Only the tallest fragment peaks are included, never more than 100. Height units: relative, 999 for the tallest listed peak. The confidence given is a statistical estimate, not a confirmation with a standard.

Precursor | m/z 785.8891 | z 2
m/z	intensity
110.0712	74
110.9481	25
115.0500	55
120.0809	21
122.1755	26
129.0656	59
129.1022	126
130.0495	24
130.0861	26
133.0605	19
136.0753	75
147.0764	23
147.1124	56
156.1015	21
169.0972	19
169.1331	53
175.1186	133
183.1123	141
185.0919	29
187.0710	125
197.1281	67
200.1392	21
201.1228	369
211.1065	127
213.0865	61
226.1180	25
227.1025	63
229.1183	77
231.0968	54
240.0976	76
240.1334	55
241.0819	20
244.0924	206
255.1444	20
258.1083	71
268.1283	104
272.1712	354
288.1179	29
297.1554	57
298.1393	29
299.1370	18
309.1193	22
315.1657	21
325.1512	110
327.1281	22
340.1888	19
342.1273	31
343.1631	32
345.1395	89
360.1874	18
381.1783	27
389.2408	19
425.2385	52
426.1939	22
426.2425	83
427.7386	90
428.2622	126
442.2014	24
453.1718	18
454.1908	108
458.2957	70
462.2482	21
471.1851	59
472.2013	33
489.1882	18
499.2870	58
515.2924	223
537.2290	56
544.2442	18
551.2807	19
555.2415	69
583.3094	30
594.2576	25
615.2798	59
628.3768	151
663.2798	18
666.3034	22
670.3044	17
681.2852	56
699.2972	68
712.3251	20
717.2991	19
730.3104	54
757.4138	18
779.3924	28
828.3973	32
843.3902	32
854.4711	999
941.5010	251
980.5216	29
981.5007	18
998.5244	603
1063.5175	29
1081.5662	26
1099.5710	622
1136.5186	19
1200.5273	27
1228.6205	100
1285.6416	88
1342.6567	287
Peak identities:
y1 +R 175.1186
y2 +P 272.1712
y4 +GV 428.2622
y5 +S 515.2924
y6 +L 628.3768
y7 +E 757.4138
y8 +P 854.4711
y8²⁺ 427.7386
y9 +S 941.5010
y10 +G 998.5244
y11 +T 1099.5710
y12 +E 1228.6205
y13 +G 1285.6416
y14 +G 1342.6567
b2 +EV 229.1183
b4 +GG 343.1631
b5 +E 472.2013
b8 +TGS 717.2991
b13 1200.5273
y2-NH3 255.1444
y9-H2O²⁺ 462.2482
y10-H2O 980.5216
y10-NH3 981.5007
y11-H2O 1081.5662
b2-H2O 211.1065
b3-H2O 268.1283
b4-H2O 325.1512
b5-H2O 454.1908
b6-H2O 555.2415
b8-H2O 699.2972
a2 201.1228
a4 315.1657
GG internal 115.0500
VP-CO internal 169.1331
SP internal 185.0919
GE internal 187.0710
VP internal 197.1281
ET-H2O internal 213.0865
PE internal 227.1025
ET internal 231.0968
GGE internal 244.0924
GET internal 288.1179
PEL internal 340.1888
GGET internal 345.1395
PELSGV internal 583.3094
Candidate: EVGGETGSPELSGVPR (confidence 99%)
Precursor error: +0.1 ppm; Bond coverage: 14 of 15

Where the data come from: The biological source of the sample is Mus musculus. Conditions of this sample: material: whole brain; genotype: microglia-specific Grb2 knockout (Cx3cr1-Cre Grb2 fl/fl); health: hydrocephalus. Proteolysis: trypsin. Instrument = Q Exactive Plus; fragmentation = HCD.